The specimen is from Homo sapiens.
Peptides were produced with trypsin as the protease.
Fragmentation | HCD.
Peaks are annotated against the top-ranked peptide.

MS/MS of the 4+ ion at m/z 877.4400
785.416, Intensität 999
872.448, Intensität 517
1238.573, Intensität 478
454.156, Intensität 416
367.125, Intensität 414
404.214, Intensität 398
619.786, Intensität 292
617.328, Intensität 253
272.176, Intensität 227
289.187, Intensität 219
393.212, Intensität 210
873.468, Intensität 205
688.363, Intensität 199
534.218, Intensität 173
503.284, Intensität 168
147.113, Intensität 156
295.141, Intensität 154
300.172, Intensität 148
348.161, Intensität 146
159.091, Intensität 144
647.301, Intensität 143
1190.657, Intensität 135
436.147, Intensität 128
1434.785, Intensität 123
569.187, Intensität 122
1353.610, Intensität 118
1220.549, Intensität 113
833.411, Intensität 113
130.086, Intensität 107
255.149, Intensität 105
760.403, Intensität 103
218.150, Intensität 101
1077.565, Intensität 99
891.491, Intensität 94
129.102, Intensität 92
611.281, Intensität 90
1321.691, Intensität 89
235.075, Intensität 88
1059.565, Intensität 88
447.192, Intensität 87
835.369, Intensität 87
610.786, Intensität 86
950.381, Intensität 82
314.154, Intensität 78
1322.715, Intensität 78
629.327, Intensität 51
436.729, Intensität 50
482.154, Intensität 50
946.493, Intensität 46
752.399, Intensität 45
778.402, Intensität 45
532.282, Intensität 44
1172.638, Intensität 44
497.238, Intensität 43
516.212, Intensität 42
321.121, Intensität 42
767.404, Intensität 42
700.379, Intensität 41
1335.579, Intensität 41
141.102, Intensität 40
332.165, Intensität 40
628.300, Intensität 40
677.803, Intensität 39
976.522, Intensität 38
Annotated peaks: 147.11 = y1+; 218.15 = y2+; 289.19 = y3+; 404.21 = y4+; 503.28 = y5+; 617.33 = y6+; 688.36 = y7+; 785.42 = y8+; 393.21 = y8++; 872.45 = y9+; 436.73 = y9++; 300.17 = b2+; 976.52 = b8+; 1077.57 = b9+; 1190.66 = b10+; 1321.69 = b11+; 1434.79 = b12+; 129.10 = y1-H2O+; 130.09 = y1-NH3+; 767.40 = y8-H2O+; 1238.57 = y13-H2O+; 619.79 = y13-H2O++; 835.37 = y17-NH3++; 1059.57 = b9-H2O+; 1172.64 = b10-H2O+; 752.40 = b13-H2O++; 272.18 = a2+; 314.15 = internal MIS-H2O; 332.17 = internal MIS; 497.24 = internal PANVD; 159.09 = Imm-W
Rank 1: WLPIHTVETIMISVISMLADPN(deam)GDSPANVDAAK [60%]; alternatively WLPIHTVETIMISVISMLADPNGDSPANVDAAK selected as M+1 [30%]
The 1 Da shift has two readings: isotope or deamidation.